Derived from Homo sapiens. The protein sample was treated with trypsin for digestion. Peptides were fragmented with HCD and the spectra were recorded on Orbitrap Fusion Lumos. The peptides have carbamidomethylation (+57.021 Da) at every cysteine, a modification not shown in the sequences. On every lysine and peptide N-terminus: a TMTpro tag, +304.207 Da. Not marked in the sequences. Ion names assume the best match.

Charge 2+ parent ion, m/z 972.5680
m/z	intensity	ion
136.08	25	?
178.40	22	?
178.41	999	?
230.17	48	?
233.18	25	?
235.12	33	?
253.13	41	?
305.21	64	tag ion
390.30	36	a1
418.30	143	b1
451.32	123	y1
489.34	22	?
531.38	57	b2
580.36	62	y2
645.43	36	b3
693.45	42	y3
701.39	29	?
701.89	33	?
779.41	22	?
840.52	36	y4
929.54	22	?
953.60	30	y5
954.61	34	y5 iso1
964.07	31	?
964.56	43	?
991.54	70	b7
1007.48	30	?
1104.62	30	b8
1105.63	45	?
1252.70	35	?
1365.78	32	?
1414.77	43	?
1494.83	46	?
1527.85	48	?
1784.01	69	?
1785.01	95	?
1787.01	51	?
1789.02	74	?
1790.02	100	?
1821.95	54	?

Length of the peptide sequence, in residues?
12 residues.

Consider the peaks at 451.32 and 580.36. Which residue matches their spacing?
The interval measures 129.04 and matches glutamate (E), residue mass 129.04.

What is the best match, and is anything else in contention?
LINSSGDIFLEK
Estimated confidence: 99%

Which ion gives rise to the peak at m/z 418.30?
Ion: b1. m/z: 418.30. Corresponds to the first residue (L), charge 1+.

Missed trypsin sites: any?
No missed sites.

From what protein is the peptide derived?
AP-3 complex subunit mu-2 (AP3M2, P53677), residues 7 to 18.